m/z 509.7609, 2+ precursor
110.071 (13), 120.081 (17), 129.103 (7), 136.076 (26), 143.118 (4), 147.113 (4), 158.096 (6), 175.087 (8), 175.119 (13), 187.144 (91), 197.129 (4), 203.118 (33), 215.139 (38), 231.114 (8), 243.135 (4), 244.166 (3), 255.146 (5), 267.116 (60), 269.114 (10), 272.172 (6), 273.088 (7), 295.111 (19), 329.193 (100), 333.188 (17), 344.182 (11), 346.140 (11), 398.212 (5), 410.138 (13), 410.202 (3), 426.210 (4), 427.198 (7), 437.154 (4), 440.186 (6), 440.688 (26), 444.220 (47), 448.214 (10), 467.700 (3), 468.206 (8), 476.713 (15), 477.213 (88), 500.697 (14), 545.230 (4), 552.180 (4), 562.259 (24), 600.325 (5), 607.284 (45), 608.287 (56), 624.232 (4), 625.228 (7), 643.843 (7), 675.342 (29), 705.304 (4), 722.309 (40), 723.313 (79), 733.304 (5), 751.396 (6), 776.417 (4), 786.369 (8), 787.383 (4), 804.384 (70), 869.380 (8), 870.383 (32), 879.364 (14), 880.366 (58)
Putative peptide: TLELNDGTR
Estimated confidence: very high
Alternatives: n/a
Molecular formula: C41H71N13O17
Calculated monoisotopic mass: 1017.5091 Da
Matched intensity: 25%
Cleavages seen: 6 of 8
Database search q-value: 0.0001
Ions assigned: 175.119 = y_1, 187.144 = a_2, 197.129 = b_2-H2O, 215.139 = b_2, 333.188 = y_3, 344.182 = b_3, 448.214 = y_4, 545.230 = y_5-NH3, 562.259 = y_5, 675.342 = y_6, 786.369 = y_7-H2O, 804.384 = y_7

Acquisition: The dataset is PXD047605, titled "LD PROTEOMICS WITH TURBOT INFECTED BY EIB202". In terms of species, the sample is from Scophthalmus maximus. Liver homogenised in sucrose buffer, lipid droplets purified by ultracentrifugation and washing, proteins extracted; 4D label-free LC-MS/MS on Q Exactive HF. Sample conditions: material: liver lipid droplets; time: 48 hours post-injection; treatment: PBS injection (control). Protease used: trypsin. Fragmentation: HCD; instrument: Q Exactive HF.